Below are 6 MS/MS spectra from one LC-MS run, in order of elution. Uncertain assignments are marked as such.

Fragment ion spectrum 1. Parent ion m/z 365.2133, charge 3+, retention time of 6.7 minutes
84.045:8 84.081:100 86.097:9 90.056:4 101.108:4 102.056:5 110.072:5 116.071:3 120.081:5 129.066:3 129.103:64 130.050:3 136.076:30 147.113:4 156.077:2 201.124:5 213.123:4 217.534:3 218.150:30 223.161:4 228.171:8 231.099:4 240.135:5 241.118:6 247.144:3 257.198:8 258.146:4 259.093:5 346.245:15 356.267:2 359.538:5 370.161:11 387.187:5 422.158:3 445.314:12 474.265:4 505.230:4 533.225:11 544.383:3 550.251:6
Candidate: KEEYVVKKA, high
Elemental formula: C50H84N12O15 | Bond coverage: 7 of 8 | From protein: Pupal cuticle protein (HERILL_LOCUS12885, A0A7R8V080) | Protein positions: 120-128 | Species: Hermetia illucens | Residues the ladder does not order: K1-E2
Explained peaks: imm K-NH3 (84.08) | imm Y (136.08) | y2 (218.15) | y3 (346.25) | y4 (445.31) | b3-NH3 (370.16) | b4-NH3 (533.23) | imm E-H2O (84.05) | b4 (550.25) | b2-NH3 (241.12) | y2-NH3 (201.12) | parent-NH3+++ (359.54) | b2-H2O (240.14) | imm E (102.06) | b3 (387.19) | y8-H2O++ (474.27) | y1 (90.06) | y4++ (223.16) | b2 (258.15) | a1 (101.11) | EEY internal (422.16) | y5 (544.38) | VKK internal (356.27)

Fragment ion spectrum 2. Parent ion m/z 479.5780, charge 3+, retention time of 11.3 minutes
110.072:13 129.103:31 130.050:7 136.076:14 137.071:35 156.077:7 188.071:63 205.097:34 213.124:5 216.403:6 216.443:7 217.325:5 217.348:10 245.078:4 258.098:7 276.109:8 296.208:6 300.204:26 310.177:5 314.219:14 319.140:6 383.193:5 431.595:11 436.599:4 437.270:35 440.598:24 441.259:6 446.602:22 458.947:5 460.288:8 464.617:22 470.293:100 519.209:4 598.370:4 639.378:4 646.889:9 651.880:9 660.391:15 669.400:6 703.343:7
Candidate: KDEYVVKQQHY, low
Explained peaks: imm Y (136.08) | imm H (110.07) | y5 (703.34) | y2 (319.14) | b4-NH3 (519.21)

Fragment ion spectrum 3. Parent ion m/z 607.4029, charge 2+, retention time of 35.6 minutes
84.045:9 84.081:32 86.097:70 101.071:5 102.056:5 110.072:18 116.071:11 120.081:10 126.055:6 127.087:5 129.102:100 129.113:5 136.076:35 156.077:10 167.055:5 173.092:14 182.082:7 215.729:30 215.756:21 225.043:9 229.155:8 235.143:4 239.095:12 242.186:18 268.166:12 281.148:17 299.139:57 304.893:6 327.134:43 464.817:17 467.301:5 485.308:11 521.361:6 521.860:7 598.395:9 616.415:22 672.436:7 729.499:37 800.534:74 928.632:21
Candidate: ATLKAISIRLK, high
Elemental formula: C55H104N16O14 | Bond coverage: 5 of 10 | From protein: ATP synthase subunit gamma (HERILL_LOCUS341, A0A7R8UA68) | Protein positions: 2-12 | Species: Hermetia illucens | Residues the ladder does not order: A1-T2, S7-K11
Explained peaks: y1-H2O (129.10) | y7 (800.53) | imm L/I (86.10) | y6 (729.50) | imm K-NH3 (84.08) | y5 (616.42) | y8 (928.63) | y2-H2O (242.19) | y8++ (464.82) | b2 (173.09) | b3-H2O (268.17) | b5 (485.31) | b6 (598.40) | y9++ M+1 (521.86) | y9++ (521.36) | imm R (129.11) | b5-H2O (467.30)

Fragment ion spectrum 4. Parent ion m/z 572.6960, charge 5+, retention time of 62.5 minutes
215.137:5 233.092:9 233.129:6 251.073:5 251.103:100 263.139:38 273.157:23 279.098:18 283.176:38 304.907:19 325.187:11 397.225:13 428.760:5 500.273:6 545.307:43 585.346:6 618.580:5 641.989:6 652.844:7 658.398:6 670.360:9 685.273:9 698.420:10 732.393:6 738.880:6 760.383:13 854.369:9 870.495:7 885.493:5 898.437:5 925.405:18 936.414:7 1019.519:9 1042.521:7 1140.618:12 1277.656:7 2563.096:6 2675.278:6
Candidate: DYIVRSLEWNAAHPYKEELPGKPF, low
Explained peaks: a2 (251.10) | y5 (545.31) | PGK internal (283.18) | y2 (263.14) | y5++ (273.16) | b2 (279.10) | PYKEEL internal (760.38) | y11++ (652.84) | KEEL internal (500.27) | y6 (658.40)

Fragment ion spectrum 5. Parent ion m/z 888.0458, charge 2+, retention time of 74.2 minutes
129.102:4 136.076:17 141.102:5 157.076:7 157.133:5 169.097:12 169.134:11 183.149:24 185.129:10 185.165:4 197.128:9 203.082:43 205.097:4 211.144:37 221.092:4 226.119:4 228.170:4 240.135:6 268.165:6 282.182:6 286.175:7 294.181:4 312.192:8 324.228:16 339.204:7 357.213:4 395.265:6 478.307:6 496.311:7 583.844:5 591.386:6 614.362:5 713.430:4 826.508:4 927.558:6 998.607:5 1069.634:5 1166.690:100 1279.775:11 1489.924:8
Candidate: ALTPILPAATLVRTPQL, high
Elemental formula: C82H143N21O22 | Bond coverage: 11 of 16 | From protein: Uncharacterized protein (HERILL_LOCUS7918, A0A7R8YTS1) | Protein positions: 55-71 | Species: Hermetia illucens | Residues the ladder does not order: A1-L2, P4-I5, R13-T14, P15-L17
Explained peaks: y11 (1166.69) | PI internal (211.14) | PI-CO internal (183.15) | PIL internal (324.23) | PA internal (169.10) | y12 (1279.78) | b2 (185.13) | y14 (1489.92) | LTP internal (312.19) | b5 (496.31) | b3 (286.18) | y3-H2O (339.20) | b6-H2O (591.39) | y8 (927.56) | LPA internal (282.18) | ILPA internal (395.27) | b3-H2O (268.17) | b5-H2O (478.31) | PAA internal (240.14) | PA-CO internal (141.10) | y11++ (583.84) | y5 (614.36) | y9 (998.61) | a2 (157.13) | y10 (1069.63) | y6 (713.43) | LTP-H2O internal (294.18) | y7 (826.51) | y3 (357.21) | PQ internal (226.12)

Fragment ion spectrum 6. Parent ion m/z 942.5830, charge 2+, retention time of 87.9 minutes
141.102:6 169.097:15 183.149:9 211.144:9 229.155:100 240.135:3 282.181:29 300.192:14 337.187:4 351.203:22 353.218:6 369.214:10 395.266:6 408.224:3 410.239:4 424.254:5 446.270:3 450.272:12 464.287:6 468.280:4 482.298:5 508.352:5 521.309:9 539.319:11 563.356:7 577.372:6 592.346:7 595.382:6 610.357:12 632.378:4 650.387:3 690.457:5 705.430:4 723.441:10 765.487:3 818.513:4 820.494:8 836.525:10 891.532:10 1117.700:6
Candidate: ILPLASIGAPIAPALSVAPL, fairly high
Elemental formula: C90H154N20O23 | Bond coverage: 7 of 19 | Residues the ladder does not order: I1-A5, I7-G8, P10-A12, P13-V17, P19-L20
Explained peaks: y2 (229.16) | y3-H2O (282.18) | AP internal (169.10) | y3 (300.19) | PIAPA internal (450.27) | PLASIG internal (539.32) | b9 (836.53) | PLAS internal (369.21) | y2-H2O (211.14) | y9-H2O (820.49) | PIAPAL internal (563.36) | APIA internal (353.22) | LPLA internal (395.27) | b12 (1117.70) | b6 (595.38) | AP-CO internal (141.10) | b6-H2O (577.37) | b7-H2O (690.46) | b5 (508.35) | PLASI internal (482.30) | b9-H2O (818.51) | y5-H2O (468.28) | b8 (765.49) | APA internal (240.14)

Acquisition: Taxonomy: Hermetia illucens. Whole larvae collected 24 h after injection were ground in liquid nitrogen and lysed in 8 M urea with protease inhibitor, sonicated and centrifuged; peptides were collected by ultrafiltration and analysed by EASY-nLC 1200 nanoLC-MS/MS on a Q Exactive HF-X. Experimental condition: material: whole larvae; time: fifth-instar larvae, 24 h after challenge; treatment: untreated control; extract: 8 M urea lysate, ultrafiltration filtrate (peptides). Sample preparation did not include digestion with a protease. MS/MS on Q Exactive HF-X, fragmentation by HCD.